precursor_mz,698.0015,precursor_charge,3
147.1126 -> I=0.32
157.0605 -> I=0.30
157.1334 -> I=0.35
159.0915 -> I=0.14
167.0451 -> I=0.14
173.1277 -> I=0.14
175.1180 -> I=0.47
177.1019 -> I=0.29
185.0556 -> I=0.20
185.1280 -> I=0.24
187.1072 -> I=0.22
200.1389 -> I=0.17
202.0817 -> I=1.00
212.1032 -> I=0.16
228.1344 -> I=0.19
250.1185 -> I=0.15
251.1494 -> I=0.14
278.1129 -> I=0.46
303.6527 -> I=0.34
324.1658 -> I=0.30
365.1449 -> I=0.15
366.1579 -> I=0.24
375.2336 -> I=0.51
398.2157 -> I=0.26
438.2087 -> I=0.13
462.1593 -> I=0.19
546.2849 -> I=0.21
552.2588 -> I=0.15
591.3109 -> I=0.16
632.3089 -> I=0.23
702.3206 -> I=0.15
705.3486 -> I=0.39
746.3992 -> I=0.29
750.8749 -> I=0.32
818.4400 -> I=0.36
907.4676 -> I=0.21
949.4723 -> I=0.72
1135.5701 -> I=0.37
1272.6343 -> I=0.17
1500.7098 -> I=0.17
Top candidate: SNYNLPMHK[+58.0055]MINTDLSR
Estimated probability: 75%
Annotation:
| m/z | ion |
|---|---|
| 202.0817 | b2 |
| 949.4723 | y8 |
| 375.2336 | y3 |
| 175.1180 | y1 |
| 278.1129 | int NY |
| 705.3486 | y6 |
| 1135.5701 | y9 |
| 818.4400 | y7 |
| 750.8749 | y12++ |
| 324.1658 | int HK[+58.0055] |
| 366.1579 | int PMH |
| 185.0556 | b2-NH3 |
| 462.1593 | b4-NH3 |
| 228.1344 | int NL |
| 1272.6343 | y10 |
| 200.1389 | int NL-CO |
| 1500.7098 | y12 |
| 591.3109 | y5 |
| 552.2588 | int PMHK[+58.0055] |
| 250.1185 | int NY-CO |
| 365.1449 | b3 |

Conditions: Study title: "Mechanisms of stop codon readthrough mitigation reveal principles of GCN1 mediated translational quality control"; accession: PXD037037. The study covers Caenorhabditis elegans and Homo sapiens. For digestion, trypsin was used. MS2 spectra: HCD, acquired on Q Exactive HF.